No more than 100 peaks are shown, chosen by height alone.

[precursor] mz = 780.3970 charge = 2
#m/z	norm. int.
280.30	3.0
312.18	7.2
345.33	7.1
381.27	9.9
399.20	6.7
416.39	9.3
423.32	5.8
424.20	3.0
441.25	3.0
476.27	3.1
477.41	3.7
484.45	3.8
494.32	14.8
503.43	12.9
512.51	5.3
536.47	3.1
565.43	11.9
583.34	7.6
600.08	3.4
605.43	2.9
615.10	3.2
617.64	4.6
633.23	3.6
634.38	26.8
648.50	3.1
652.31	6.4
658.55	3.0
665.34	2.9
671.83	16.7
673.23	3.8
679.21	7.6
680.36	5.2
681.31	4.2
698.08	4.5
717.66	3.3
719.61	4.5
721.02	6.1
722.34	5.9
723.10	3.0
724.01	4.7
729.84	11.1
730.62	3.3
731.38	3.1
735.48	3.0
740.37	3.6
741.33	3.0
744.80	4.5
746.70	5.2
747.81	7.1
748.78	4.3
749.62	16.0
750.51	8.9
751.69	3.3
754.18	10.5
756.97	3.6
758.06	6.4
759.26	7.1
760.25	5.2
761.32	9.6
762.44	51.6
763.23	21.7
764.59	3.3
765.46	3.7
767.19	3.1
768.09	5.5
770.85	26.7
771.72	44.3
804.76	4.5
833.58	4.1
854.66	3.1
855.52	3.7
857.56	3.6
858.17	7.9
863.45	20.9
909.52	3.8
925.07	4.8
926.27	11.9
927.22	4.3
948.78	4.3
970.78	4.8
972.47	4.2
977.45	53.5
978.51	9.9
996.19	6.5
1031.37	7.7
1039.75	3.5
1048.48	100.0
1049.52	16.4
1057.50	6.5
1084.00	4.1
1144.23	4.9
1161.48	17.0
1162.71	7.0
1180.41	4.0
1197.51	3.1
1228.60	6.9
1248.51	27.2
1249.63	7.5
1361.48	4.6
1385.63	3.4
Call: TPLSIANNDMSAGIR - 99%
PTMs: none
Theoretical neutral mass: 1558.7773 Da
Precursor error: +1.3 ppm
Explained intensity: 52%
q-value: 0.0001
Order not fixed by the main ion series: P2-L3, G13-I14
Peak identities: 345.33 y3 | 416.39 y4 | 503.43 y5 | 634.38 y6 | 749.62 y7 | 863.45 y8 | 977.45 y9 | 1048.48 y10 | 1161.48 y11 | 1248.51 y12 | 729.84 y14++ | 312.18 b3 | 583.34 b6 | 926.27 b9 | 1057.50 b10 | 1385.63 b14 | 381.27 b4-H2O | 494.32 b5-H2O | 565.43 b6-H2O | 909.52 b9-NH3 | 1197.51 b12-H2O | 771.72 prec-H2O++ | 750.51 y7 iso1 | 927.22 b9 iso1 | 978.51 y9 iso1 | 1049.52 y10 iso1 | 1249.63 y12 iso1

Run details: The study's record names Bathymodiolus thermophilus and Bathymodiolus azoricus. Experimental condition: material: gill tissue. The peptides come from proteins digested with trypsin. Fragments were measured at unit resolution, so match them within 0.5 m/z.